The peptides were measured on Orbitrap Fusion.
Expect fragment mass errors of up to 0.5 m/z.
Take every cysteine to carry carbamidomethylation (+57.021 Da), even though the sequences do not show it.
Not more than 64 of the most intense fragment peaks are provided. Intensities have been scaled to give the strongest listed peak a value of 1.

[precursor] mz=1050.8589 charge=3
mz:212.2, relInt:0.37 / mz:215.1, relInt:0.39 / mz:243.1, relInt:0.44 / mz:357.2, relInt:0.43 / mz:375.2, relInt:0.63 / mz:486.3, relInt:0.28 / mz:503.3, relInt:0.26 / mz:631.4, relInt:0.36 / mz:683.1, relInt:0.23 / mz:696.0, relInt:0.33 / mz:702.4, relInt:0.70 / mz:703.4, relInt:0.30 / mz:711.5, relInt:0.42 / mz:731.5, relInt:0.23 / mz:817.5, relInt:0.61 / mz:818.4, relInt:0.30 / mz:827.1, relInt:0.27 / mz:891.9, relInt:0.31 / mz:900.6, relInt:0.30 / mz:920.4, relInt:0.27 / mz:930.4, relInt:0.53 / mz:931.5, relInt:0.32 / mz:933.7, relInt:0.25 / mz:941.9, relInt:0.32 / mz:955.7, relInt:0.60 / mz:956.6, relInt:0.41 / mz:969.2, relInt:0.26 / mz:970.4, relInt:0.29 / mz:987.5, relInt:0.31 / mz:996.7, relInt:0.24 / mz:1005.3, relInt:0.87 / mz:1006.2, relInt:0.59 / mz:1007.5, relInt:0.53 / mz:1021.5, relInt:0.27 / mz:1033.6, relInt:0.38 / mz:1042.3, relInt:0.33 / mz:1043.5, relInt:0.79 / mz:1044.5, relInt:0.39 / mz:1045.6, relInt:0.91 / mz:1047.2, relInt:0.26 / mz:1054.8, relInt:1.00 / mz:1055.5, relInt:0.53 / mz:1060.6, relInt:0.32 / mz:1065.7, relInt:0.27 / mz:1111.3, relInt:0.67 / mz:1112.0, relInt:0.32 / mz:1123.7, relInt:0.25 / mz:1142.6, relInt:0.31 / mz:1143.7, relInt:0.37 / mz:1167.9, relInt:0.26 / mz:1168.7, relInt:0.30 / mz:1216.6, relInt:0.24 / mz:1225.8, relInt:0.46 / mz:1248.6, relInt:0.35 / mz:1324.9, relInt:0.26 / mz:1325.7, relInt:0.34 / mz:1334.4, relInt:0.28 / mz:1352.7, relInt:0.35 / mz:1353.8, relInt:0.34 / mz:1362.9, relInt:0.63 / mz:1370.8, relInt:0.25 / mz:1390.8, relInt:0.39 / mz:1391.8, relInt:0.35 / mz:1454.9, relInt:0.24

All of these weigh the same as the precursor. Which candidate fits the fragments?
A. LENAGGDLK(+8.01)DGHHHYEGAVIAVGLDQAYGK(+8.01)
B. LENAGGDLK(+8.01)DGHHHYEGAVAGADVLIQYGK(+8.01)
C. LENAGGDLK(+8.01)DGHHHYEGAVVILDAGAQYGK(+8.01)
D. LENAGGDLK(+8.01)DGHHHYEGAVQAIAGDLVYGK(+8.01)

Option C.

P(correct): 0.99
Fragment matches: 212.2 -> y2+, 375.2 -> y3+, 503.3 -> y4+, 631.4 -> y6+, 702.4 -> y7+, 817.5 -> y8+, 930.4 -> y9+, 1043.5 -> y10+, 1142.6 -> y11+, 1065.7 -> y20++, 1454.9 -> y28++, 970.4 -> y28+++, 243.1 -> b2+, 357.2 -> b3+, 1021.5 -> b10+, 1352.7 -> b13+, 827.1 -> b15++, 891.9 -> b16++, 955.7 -> b18++, 1005.3 -> b19++, 1054.8 -> b20++, 1111.3 -> b21++, 1167.9 -> b22++, 486.3 -> y4-NH3+, 215.1 -> a2+, 1324.9 -> b26++ or y25-H2O++, 703.4 -> y7+ isotope, 818.4 -> y8+ isotope, 931.5 -> y9+ isotope, 1044.5 -> y10+ isotope, 1353.8 -> b13+ isotope